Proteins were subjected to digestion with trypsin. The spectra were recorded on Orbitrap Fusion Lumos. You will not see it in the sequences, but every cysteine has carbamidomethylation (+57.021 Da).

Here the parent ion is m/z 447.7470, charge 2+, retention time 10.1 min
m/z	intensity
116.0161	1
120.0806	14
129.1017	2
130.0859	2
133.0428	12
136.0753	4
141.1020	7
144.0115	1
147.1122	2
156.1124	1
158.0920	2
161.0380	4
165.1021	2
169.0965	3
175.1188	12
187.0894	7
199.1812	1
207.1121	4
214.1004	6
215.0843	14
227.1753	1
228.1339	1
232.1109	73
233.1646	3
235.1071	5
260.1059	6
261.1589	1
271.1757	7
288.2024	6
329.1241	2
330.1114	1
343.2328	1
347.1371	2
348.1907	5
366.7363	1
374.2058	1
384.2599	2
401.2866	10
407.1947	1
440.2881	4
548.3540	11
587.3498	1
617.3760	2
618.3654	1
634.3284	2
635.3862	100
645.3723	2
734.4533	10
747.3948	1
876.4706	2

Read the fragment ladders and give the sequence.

The neutral mass of the precursor (m/z 447.7470, 2+) is 893.479 Da.

y ions read from the C-terminal end; the starting point is water plus a proton (19.018):
y1 175.1188: +156.1010 = R
y2 288.2024: +113.0836 = L/I
y3 401.2866: +113.0842 = L/I
y4 548.3540: +147.0674 = F
y5 635.3862: +87.0322 = S
y6 734.4533: +99.0671 = V
MH+ minus the last y ion: 160.03 = C(+57.02)

The b ions, taken from the N-terminus, build up from a proton (1.007):
b2 260.1059: +259.0986 = maybe C(+57.02) + V, or M + Q; order not shown
b3 347.1371: +87.0312 = S

Peptide: CVSFILR | calculated mass: 893.479 Da. Telling L from I takes more than these masses.

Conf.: 0.99
Explained peaks: 120.0806 = immonium F | 133.0428 = a1+ | 158.0920 = y1-NH3+ | 175.1188 = y1+ | 199.1812 = internal IL-CO | 207.1121 = internal SF-CO | 227.1753 = internal IL | 232.1109 = a2+ | 233.1646 = internal FI-CO | 235.1071 = internal SF | 260.1059 = b2+ | 261.1589 = internal FI | 271.1757 = y2-NH3+ | 288.2024 = y2+ | 329.1241 = b3-H2O+ | 347.1371 = b3+ | 348.1907 = internal SFI | 384.2599 = y3-NH3+ | 401.2866 = y3+ | 548.3540 = y4+ | 617.3760 = y5-H2O+ | 618.3654 = y5-NH3+ | 635.3862 = y5+ | 734.4533 = y6+